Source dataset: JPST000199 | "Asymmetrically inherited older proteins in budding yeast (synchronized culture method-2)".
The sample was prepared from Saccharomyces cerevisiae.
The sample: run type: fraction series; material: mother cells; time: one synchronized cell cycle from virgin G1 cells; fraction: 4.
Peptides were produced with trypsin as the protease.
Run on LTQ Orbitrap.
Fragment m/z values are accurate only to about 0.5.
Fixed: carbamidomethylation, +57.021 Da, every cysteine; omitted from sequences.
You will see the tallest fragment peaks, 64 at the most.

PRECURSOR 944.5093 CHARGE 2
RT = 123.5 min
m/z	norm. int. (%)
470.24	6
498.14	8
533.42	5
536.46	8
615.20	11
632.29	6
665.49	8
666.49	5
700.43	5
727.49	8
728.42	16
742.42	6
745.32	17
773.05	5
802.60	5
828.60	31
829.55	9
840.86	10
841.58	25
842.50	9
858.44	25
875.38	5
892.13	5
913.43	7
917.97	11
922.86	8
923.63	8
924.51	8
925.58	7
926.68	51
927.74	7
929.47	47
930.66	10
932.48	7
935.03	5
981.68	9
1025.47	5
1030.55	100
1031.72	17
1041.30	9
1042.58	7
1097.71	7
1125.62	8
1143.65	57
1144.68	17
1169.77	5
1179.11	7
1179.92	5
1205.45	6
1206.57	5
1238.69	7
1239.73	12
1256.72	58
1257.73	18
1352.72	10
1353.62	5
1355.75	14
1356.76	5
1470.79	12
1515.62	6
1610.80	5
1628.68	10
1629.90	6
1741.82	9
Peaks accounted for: y4 = 536.46; y5 +E = 665.49; y6 +Y = 828.60; y7 +T = 929.47; y8 +T = 1030.55; y9 +L = 1143.65; y10 +L = 1256.72; y11 +V = 1355.75; y12 +D = 1470.79; b6 = 632.29; b7 +L = 745.32; b8 +L = 858.44; b12 = 1352.72; b13 +Y = 1515.62; b14 +I = 1628.68; b15 +I = 1741.82; y9-H2O = 1125.62; y10-H2O = 1238.69; y10-NH3 = 1239.73; b6-NH3 = 615.20; b7-NH3 = 728.42; b10-H2O = 1042.58; b14-H2O = 1610.80; y6 M+1 = 829.55; y7 M+1 = 930.66; y8 M+1 = 1031.72; y9 M+1 = 1144.68; y10 M+1 = 1257.73; b12 M+1 = 1353.62; y11 M+1 = 1356.76
Sequences that fit:
1. VGNFDVLLTTYEYIIK (0.99)
PTMs: none; Precursor error: +0.6 ppm; Explained intensity: 66%; Bond coverage: 12 of 15; Protein: Nuclear protein STH1/NPS1 (STH1, P32597); Protein positions: 566-581; Species: Saccharomyces cerevisiae